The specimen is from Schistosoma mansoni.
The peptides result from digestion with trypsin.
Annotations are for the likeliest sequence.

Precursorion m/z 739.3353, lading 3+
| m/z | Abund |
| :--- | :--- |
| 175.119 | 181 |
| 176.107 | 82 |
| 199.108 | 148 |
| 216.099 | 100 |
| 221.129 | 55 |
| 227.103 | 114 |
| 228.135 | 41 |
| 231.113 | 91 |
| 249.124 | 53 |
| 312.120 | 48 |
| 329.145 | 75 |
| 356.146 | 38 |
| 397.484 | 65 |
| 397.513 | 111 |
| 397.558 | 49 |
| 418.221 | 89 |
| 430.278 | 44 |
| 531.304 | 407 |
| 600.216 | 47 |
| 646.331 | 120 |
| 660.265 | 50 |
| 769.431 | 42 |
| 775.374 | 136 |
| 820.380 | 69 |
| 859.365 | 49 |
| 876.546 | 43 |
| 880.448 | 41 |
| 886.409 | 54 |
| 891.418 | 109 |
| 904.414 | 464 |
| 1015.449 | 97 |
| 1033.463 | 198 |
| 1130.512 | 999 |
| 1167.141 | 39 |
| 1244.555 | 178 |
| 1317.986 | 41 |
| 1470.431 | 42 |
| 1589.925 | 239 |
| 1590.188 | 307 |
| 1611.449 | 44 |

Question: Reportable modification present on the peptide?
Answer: No.

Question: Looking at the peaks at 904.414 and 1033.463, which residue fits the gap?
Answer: The spacing comes out at 129.049. That corresponds to glutamate (E), residue mass 129.043.

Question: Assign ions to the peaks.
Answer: 175.119: y1 +R, 418.221: y3 +GW, 531.304: y4 +L, 646.331: y5 +D, 775.374: y6 +E, 904.414: y7 +E, 1033.463: y8 +E, 1130.512: y9 +P, 1244.555: y10 +N, 660.265: b6, 859.365: b9 +AAG, 886.409: y7-H2O, 1015.449: y8-H2O, 199.108: int(PE-CO), 227.103: int(PE), 228.135: int(LN), 329.145: int(AQE), 356.146: int(PEE), 600.216: int(PEEED)

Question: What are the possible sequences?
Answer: MAQEAEAAGLNPEEEDLGWR [very strong]

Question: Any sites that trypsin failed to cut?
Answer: None.

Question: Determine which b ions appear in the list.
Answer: b6 and b9.

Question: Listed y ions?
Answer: y1, y3, y4, y5, y6, y7, y8, y9 and y10.